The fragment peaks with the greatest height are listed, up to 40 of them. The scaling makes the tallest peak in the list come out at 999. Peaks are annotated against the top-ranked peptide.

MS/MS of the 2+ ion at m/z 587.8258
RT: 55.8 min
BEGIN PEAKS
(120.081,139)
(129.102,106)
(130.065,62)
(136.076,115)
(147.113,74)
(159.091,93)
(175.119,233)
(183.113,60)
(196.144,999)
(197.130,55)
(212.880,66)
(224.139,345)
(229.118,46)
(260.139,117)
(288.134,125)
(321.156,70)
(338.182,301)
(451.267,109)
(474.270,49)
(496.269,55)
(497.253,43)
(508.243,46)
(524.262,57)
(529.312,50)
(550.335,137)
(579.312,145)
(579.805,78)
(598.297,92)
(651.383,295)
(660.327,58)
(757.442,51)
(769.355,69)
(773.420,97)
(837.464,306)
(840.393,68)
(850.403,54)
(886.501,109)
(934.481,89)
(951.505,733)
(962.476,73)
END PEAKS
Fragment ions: -
Assignment: unassigned
Precursor neutral mass: 1173.637 Da

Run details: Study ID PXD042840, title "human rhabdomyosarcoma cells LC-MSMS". organism=Homo sapiens. The sample: strain: RD cell line; EV-A71 strain H; material: cells; medium: DMEM with 2% FBS; treatment: EV-A71 infection + Pien Tze Huang; dose: 20 µg/mL Pien Tze Huang; MOI 0.01; time: 24 h. The peptides come from proteins digested with trypsin. Fragmentation: HCD; instrument: Q Exactive HF.